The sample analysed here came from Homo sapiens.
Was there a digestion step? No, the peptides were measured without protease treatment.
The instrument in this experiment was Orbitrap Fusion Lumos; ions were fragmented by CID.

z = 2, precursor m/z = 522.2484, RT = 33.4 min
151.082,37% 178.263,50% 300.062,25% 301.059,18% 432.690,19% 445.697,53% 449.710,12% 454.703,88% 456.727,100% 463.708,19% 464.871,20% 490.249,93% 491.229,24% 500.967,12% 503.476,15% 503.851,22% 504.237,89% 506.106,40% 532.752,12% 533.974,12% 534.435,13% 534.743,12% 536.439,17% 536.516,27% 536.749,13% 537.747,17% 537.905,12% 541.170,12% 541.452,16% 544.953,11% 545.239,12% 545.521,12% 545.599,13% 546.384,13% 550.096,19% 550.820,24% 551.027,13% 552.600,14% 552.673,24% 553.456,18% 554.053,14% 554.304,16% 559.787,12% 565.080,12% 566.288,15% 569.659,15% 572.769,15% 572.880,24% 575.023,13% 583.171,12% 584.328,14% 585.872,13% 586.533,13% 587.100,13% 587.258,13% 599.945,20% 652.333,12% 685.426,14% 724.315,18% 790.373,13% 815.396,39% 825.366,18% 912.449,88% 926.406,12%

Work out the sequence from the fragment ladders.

Precursor record: m/z 522.2484 | charge 2+ | neutral mass 1042.482 Da.

The y ladder begins at 19.018 (water plus a proton) and is read from the C-terminus:
y? 652.333: +633.315 = an unresolved gap
y? 815.396: +163.063 = Y
y? 912.449: +97.053 = P
Gap between the last y ion and the whole peptide (MH+): 131.04 = M

Take a proton (1.007) as the start and read the b series from the N-terminus:
b? 724.315: +723.308 = an unresolved gap
b? 825.366: +101.051 = T
b? 926.406: +101.040 = T
From the final b ion to the whole peptide (MH+ minus water): 99.07 = V

Across the two ladders, b 724.315 to the complement of y 652.333: 332.15 = an unresolved gap

Reading, N- to C-terminus: MPY[gap 332.15]TTV (unresolved stretches are given as masses).

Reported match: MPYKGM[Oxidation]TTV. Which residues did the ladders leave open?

KGM[Oxidation] weighs 332.152, for the gap of 332.15.
The whole peptide comes to 1042.483 Da, against 1042.482 measured.

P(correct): 99%
Ion assignments: 454.703 = b8-H2O++ | 456.727 = y8++ | 463.708 = b8++ | 490.249 = precursor-CH4SO++ | 652.333 = y6 | 724.315 = b6 | 815.396 = y7 | 825.366 = b7 | 912.449 = y8 | 926.406 = b8